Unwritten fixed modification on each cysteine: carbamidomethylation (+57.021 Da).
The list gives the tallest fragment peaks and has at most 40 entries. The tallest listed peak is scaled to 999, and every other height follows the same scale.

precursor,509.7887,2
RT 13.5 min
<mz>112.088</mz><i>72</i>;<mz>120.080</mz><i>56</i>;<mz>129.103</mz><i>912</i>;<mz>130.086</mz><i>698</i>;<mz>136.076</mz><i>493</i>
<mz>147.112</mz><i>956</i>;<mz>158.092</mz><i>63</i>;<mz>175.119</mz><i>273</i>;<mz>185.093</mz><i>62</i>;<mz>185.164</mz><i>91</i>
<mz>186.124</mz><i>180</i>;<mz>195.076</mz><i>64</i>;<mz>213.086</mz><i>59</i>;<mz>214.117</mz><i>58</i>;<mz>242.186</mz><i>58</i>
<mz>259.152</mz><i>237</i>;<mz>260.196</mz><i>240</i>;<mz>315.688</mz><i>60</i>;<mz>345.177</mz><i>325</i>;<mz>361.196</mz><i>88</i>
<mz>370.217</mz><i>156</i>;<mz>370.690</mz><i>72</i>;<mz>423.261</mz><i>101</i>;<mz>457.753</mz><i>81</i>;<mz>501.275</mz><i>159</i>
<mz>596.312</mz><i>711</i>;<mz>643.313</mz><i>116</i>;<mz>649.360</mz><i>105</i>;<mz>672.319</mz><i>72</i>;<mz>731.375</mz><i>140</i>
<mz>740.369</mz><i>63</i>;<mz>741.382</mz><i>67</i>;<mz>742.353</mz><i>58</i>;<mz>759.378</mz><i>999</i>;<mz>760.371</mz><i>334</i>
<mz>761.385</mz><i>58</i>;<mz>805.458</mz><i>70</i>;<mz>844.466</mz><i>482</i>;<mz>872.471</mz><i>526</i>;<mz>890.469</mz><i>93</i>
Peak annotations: 147.112 [y1], 260.196 [y2], 423.261 [y3], 649.360 [y5], 805.458 [y6], 214.117 [b2], 370.217 [b3], 596.312 [b5], 759.378 [b6], 872.471 [b7], 129.103 [y1-H2O], 130.086 [y1-NH3], 242.186 [y2-H2O], 741.382 [b6-H2O], 742.353 [b6-NH3], 186.124 [a2], 844.466 [a7], 501.275 [p-NH3^2], 112.088 [R-NH3 immonium], 136.076 [Y immonium]
Top candidate: NVRPEYLK
Match confidence: 0.99
PTMs: none; Formula: C46H75N13O13; Precursor mass error: +2.1 ppm; Bond coverage: 5 of 7; Observed mass: 1017.563 Da

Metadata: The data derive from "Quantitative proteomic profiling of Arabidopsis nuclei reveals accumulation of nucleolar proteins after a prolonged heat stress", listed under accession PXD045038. The sample was taken from Arabidopsis thaliana. The sample: strain: Col-0; material: seedling nuclei; time: 15-day-old seedlings; medium: MS medium with 1% sucrose; extract: nuclear protein extract. Proteolysis: trypsin. Data were collected on Q Exactive Plus.